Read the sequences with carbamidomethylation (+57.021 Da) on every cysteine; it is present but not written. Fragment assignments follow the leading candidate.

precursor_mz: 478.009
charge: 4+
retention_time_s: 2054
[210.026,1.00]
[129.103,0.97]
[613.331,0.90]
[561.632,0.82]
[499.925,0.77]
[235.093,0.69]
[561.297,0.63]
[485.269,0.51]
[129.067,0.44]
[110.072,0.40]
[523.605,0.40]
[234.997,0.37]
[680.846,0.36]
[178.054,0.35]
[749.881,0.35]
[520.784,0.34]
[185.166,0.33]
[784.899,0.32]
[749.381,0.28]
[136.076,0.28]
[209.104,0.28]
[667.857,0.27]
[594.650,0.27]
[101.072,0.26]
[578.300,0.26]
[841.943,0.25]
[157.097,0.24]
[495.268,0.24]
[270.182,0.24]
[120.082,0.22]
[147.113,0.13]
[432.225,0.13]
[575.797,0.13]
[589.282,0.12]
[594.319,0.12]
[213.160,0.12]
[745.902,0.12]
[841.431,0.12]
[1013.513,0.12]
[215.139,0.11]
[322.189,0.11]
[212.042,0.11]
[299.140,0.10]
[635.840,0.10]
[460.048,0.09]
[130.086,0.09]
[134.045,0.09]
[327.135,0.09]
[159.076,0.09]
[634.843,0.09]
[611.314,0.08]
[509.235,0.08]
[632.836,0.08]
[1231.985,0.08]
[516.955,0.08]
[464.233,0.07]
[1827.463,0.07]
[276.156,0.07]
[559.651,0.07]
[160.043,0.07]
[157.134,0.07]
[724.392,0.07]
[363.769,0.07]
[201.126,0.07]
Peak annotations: a2 = 101.072, imm(H) = 110.072, b2 = 129.067, y1 = 134.045, y2 = 235.093, internal GVL = 270.182, internal LAH = 322.189, y8^2 = 495.268, y12^3 = 499.925, internal HLEE = 509.235, y13^3 = 523.605, y14^3 = 561.297, y14^3 M+1 = 561.632, y15^3 = 594.319, y16^3 = 613.331, y11^2 = 680.846, y12^2 = 749.381, y12^2 M+1 = 749.881, y13^2 = 784.899, y14^2 = 841.431
Shortlist:
1. AGVLAHLEEERDLKITD (prob. 0.99)
Elemental formula: C82H137N23O29; Calculated mass: 1907.9953 Da; Explained intensity: 47%; Order taken from the database: L7-E9, E10-I15

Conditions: This sample is of Homo sapiens origin. The sample: strain: HUVEC; material: endothelial cell lysate immunoprecipitate; treatment: untreated; time: 0 min; extract: control IP (mouse IgG); method: nanoLC-MS/MS Q Exactive, label-free DDA. Fragmentation technique: HCD.